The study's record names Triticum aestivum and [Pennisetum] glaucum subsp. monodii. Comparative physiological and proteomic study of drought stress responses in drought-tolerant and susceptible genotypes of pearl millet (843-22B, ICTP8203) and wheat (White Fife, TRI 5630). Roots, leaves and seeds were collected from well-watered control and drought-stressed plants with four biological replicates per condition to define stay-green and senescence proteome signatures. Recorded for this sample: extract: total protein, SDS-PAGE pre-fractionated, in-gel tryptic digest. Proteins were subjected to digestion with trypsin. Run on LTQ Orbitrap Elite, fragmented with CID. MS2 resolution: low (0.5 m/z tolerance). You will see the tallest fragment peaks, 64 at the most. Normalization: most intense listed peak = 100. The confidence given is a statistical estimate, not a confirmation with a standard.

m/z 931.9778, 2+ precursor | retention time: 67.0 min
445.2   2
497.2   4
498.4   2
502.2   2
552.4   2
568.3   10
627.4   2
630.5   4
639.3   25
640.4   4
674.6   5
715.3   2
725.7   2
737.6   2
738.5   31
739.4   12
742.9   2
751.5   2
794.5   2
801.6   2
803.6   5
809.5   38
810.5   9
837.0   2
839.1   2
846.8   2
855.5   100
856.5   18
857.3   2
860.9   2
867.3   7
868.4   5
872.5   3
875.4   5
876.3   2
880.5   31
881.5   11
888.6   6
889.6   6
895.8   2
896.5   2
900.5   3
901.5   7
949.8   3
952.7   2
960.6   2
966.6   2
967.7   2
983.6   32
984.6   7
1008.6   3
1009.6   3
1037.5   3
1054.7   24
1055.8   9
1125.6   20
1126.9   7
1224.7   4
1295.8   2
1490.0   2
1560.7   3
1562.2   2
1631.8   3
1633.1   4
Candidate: [Acetyl]-SQPAAAAVAAQPQGQAAAGR (firm, 99%)
PTMs: acetylation on the N-terminus
Formula: C77H127N27O27
Calculated mass: 1861.9395 Da
Precursor mass error: +0.8 ppm
Intensity explained: 79%
Bond coverage: 13 of 19
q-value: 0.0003
Neutral mass: 1861.941 Da
Explained peaks:
855.5 → y9
809.5 → b9
983.6 → y10
738.5 → b8
880.5 → b10
639.3 → b7
1054.7 → y11
1125.6 → y12
856.5 → y9 isotope
739.4 → b8 isotope
881.5 → b10 isotope
568.3 → b6
1055.8 → y11 isotope
810.5 → b9 isotope
984.6 → y10 isotope
803.6 → y18++
497.2 → b5
640.4 → b7 isotope
1224.7 → y13
630.5 → y7
1631.8 → b18
1560.7 → b17
1037.5 → y11-NH3
1008.6 → b11
1490.0 → b16
1295.8 → y14
966.6 → y10-NH3
445.2 → y5
498.4 → b5 isotope